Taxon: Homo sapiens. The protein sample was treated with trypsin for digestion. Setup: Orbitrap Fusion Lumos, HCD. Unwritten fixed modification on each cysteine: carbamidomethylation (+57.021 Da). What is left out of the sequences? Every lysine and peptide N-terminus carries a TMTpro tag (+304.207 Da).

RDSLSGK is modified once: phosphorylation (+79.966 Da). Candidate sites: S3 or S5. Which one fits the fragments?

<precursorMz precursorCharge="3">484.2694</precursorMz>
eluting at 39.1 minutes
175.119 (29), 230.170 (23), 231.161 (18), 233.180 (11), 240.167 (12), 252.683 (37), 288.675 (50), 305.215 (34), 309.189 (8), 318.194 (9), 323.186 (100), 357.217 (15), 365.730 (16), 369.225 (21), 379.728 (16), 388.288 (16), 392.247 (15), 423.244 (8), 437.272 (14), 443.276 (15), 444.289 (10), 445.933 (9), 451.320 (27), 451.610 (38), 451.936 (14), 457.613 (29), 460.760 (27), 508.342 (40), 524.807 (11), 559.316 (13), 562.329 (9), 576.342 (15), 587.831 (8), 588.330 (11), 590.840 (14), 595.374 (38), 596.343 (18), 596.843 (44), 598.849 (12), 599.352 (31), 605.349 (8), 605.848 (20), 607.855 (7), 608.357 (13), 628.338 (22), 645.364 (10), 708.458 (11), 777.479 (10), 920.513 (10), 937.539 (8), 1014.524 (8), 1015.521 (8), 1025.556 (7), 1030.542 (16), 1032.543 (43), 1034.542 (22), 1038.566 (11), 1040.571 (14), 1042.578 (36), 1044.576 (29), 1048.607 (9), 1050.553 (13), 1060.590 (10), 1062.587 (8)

S3 carries the modification: RDS[Phospho]LSGK. With the modification on S3 there is a fit to y3 at 595.374 and y4 at 708.458; with it on S5 there is not.

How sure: almost certain
Interpreted peaks: b1++ 231.161, b2++ 288.675, cleaved tag 305.215, b3-H3PO4++ 323.186, b4-H3PO4++ 379.728, b5-H3PO4++ 423.244, y1 451.320, parent-H3PO4+++ 451.610, y2 508.342, b2-NH3 559.316, b2 576.342, y3 595.374, b3-H3PO4 645.364, y4 708.458, y5-H3PO4 777.479